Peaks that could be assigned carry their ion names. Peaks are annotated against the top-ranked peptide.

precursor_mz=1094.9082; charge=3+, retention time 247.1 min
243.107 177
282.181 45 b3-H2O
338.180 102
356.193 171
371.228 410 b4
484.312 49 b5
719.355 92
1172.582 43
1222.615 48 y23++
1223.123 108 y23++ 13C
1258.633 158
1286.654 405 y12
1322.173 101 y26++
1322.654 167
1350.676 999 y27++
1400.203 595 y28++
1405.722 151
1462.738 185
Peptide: ISVAIVGAGATGVELAAELHHAAHELAAYGLDR (prob. 0.60); alternatively another sequence or form (prob. 0.40)
Precursor neutral mass: 3281.703 Da

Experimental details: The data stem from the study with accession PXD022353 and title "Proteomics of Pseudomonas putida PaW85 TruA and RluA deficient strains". Sample: Pseudomonas putida KT2440. Recorded for this sample: strain: PaW85 (KT2440 isogenic); material: whole cells; genotype: wild type; medium: M9 glucose + casamino acids; time: mid-log phase. The digest was prepared with trypsin. For these measurements the instrument was LTQ Orbitrap XL.